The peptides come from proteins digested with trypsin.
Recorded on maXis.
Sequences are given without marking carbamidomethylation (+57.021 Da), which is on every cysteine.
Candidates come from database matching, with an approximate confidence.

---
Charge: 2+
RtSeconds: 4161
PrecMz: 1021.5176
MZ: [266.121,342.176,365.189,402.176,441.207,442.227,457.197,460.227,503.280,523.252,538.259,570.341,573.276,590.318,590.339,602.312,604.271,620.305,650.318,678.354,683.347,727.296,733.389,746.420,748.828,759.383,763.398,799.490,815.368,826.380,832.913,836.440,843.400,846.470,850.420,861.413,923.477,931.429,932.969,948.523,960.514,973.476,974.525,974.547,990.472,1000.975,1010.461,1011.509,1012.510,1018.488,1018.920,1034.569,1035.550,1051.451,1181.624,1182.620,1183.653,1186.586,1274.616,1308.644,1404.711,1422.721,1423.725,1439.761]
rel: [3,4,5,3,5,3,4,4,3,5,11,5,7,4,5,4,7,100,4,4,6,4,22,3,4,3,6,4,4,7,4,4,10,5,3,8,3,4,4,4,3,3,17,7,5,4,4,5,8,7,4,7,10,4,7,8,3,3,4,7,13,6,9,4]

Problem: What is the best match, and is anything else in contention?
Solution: VNQDFGSIFSTLLPGTMSK, good, 85% or none of these, speculative, 15%

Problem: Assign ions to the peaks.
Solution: 342.176 -> b3, 365.189 -> y3, 457.197 -> b4, 523.252 -> y5, 604.271 -> b5, 620.305 -> y6, 733.389 -> y7, 843.400 -> b8-H2O, 846.470 -> y8, 861.413 -> b8, 990.472 -> b9-H2O, 1012.510 -> p-H2O++, 1181.624 -> y11, 1182.620 -> y11 13C, 1404.711 -> b13-H2O, 1422.721 -> b13, 1423.725 -> b13 13C

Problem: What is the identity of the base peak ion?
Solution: The ion y6 accounts for m/z 620.305: the last 6 residues (PGTMSK), charge 1+.

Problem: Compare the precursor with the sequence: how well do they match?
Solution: Calc. m/z 1021.5168, error +0.8 ppm.

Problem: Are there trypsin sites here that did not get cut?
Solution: None were missed.